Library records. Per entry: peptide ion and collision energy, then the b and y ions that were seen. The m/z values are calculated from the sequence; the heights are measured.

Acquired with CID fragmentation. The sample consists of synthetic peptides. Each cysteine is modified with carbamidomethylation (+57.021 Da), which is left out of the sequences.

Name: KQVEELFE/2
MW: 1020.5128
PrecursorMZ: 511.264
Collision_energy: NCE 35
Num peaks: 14
148.060 11 y1
257.161 2 b2
295.129 55 y2
356.229 14 b3
364.203 4 b6^2+
408.213 14 y3
437.737 28 b7^2+
485.272 14 b4
537.255 10 y4
614.314 19 b5
666.298 12 y5
727.398 76 b6
765.367 4 y6
874.467 100 b7

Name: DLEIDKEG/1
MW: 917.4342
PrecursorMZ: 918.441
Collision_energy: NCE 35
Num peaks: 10
333.177 9 y3
358.161 23 b3
448.204 11 y4
471.245 14 b4
561.288 10 y5
586.272 19 b5
690.330 7 y6
714.367 12 b6
803.415 27 y7
843.409 100 b7

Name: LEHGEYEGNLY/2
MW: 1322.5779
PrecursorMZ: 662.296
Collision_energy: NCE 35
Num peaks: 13
295.165 8 y2
466.230 2 y4
515.217 20 b9^2+
566.257 6 b5
571.759 100 b10^2+
595.272 3 y5
729.320 7 b6
758.336 3 y6
858.363 11 b7
915.384 3 b8
944.400 1 y8
1029.427 23 b9
1142.511 14 b10

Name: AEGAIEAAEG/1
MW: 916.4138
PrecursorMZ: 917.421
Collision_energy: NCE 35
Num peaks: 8
442.230 4 b5
476.199 4 y5
571.272 7 b6
589.283 2 y6
642.309 26 b7
713.346 55 b8
717.341 3 y8
842.389 100 b9

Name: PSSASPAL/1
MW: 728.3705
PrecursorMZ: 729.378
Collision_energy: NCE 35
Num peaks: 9
272.124 4 b3
300.192 3 y3
343.161 20 b4
387.224 100 y4
458.261 10 y5
527.246 11 b6
545.293 6 y6
598.283 4 b7
632.325 2 y7

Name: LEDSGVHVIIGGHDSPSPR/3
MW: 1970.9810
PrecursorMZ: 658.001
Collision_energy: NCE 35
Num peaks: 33
243.134 5 b2
358.161 3 b3
359.204 2 y3
398.191 3 y7^2+
426.702 1 y8^2+
445.193 1 b4
455.212 5 y9^2+
456.257 7 y4
502.214 2 b5
511.754 6 y10^2+
543.289 22 y5
568.296 8 y11^2+
601.283 3 b6
617.831 9 y12^2+
686.360 22 y13^2+
715.357 11 b14^2+
735.894 6 y14^2+
738.342 4 b7
758.873 3 b15^2+
764.405 16 y15^2+
795.374 2 y7
807.921 26 y16^2+
837.410 5 b8
852.396 3 y8
865.434 100 y17^2+
909.417 7 y9
929.956 15 y18^2+
950.494 3 b9
1022.501 4 y10
1063.578 4 b10
1135.585 4 y11
1177.621 2 b12
1234.654 1 y12

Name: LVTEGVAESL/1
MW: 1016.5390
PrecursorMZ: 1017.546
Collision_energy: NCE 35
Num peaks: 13
314.207 1 b3
419.214 1 y4
443.250 2 b4
500.271 7 b5
518.282 2 y5
575.304 12 y6
599.340 36 b6
670.377 36 b7
704.346 17 y7
799.420 100 b8
805.394 50 y8
886.452 87 b9
904.462 1 y9

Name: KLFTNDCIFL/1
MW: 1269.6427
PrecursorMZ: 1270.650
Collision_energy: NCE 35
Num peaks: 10
389.255 2 b3
490.302 2 b4
604.345 7 b5
719.372 36 b6
879.403 14 b7
882.403 3 y7
992.487 100 b8
1029.471 5 y8
1139.555 98 b9
1142.555 4 y9